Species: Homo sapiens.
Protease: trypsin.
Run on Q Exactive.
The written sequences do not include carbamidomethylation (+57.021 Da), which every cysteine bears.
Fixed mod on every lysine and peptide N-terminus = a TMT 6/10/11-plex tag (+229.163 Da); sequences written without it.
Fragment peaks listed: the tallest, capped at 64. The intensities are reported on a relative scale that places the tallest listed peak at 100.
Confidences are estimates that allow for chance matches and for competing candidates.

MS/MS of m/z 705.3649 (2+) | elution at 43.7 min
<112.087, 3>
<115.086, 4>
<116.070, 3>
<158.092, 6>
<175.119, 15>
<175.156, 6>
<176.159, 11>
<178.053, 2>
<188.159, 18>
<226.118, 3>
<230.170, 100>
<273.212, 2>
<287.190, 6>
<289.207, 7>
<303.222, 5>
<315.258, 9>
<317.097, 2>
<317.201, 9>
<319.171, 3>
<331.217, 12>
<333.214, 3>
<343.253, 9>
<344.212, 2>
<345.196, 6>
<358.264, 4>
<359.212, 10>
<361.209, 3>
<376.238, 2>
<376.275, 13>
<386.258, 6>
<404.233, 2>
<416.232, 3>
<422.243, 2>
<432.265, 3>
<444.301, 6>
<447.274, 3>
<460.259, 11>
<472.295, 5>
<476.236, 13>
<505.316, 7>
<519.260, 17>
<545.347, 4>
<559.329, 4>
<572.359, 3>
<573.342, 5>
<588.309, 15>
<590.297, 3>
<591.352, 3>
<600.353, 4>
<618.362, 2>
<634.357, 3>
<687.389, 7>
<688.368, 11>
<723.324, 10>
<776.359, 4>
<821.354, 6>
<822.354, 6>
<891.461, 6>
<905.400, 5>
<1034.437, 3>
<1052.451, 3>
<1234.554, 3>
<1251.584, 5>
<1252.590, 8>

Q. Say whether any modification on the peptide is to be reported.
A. Yes, report deamidation on N3.

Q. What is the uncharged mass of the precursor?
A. Neutral mass = 2 × (m/z − 1.00728) = 1408.715 Da.

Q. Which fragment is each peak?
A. y1 +K at 376.28, y2 +E at 505.32, y3 +E at 634.36, y6 +ADA at 891.46, b1 +S at 317.20, b2 +S at 404.23, b3 +N[Deamidated] at 519.26, b4 +A at 590.30, b6 +DA at 776.36, b7 +E at 905.40, b8 +E at 1034.44, y1-H2O at 358.26, y4-H2O at 687.39, y4-NH3 at 688.37, a1 at 289.21, a2 at 376.24, whole tag at 230.17

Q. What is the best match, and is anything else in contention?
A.
1. SSN[Deamidated]ADAEEK (confidence 0.99)